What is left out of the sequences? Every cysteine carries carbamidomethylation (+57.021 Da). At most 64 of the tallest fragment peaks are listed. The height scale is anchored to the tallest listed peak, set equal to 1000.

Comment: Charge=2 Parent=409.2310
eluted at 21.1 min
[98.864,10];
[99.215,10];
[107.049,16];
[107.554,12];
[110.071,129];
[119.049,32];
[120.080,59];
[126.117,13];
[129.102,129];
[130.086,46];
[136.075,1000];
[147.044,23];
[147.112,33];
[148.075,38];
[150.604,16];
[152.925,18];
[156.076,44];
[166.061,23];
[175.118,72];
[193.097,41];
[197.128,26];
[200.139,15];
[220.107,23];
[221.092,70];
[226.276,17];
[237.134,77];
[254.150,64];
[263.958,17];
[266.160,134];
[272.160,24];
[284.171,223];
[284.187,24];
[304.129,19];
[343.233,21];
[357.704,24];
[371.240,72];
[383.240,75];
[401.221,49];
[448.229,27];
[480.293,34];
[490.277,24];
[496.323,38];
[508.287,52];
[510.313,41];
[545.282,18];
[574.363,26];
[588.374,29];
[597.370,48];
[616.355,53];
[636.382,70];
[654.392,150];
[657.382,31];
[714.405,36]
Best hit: YGTLVHK (0.99)
Elemental formula: C38H60N10O10
Monoisotopic mass: 816.4494 Da
Backbone bonds with an ion: 6 of 6
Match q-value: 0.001
Protein match: Cyclic nucleotide-binding protein (Fjoh_1740, A5FJ47)
Protein positions: 158-164
Organism: Flavobacterium johnsoniae
Order not shown by the fragments: none
Matched peaks:
[98.864,10] "?";
[99.215,10] "?";
[107.049,16] "?";
[107.554,12] "?";
[110.071,129] "immonium H";
[119.049,32] "?";
[120.080,59] "?";
[126.117,13] "?";
[129.102,129] "y1-H2O";
[130.086,46] "y1-NH3";
[136.075,1000] "immonium Y";
[147.044,23] "?";
[147.112,33] "y1";
[148.075,38] "?";
[150.604,16] "?";
[152.925,18] "?";
[156.076,44] "?";
[166.061,23] "?";
[175.118,72] "?";
[193.097,41] "a2";
[197.128,26] "?";
[200.139,15] "?";
[220.107,23] "?";
[221.092,70] "b2";
[226.276,17] "?";
[237.134,77] "internal VH";
[254.150,64] "internal GTL-H2O";
[263.958,17] "?";
[266.160,134] "y2-H2O";
[272.160,24] "internal GTL";
[284.171,223] "y2";
[284.187,24] "?";
[304.129,19] "b3-H2O";
[343.233,21] "?";
[357.704,24] "?";
[371.240,72] "?";
[383.240,75] "y3";
[401.221,49] "?";
[448.229,27] "?";
[480.293,34] "?";
[490.277,24] "?";
[496.323,38] "y4";
[508.287,52] "?";
[510.313,41] "?";
[545.282,18] "?";
[574.363,26] "?";
[588.374,29] "?";
[597.370,48] "y5";
[616.355,53] "?";
[636.382,70] "y6-H2O";
[654.392,150] "y6";
[657.382,31] "?";
[714.405,36] "?"

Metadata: Source species: Flavobacterium johnsoniae UW101. Conditions of this sample: strain: UW101; extract: SDS-PAGE gel bands, trypsin digest. Proteins were digested with trypsin. Instrument | Orbitrap Fusion Lumos.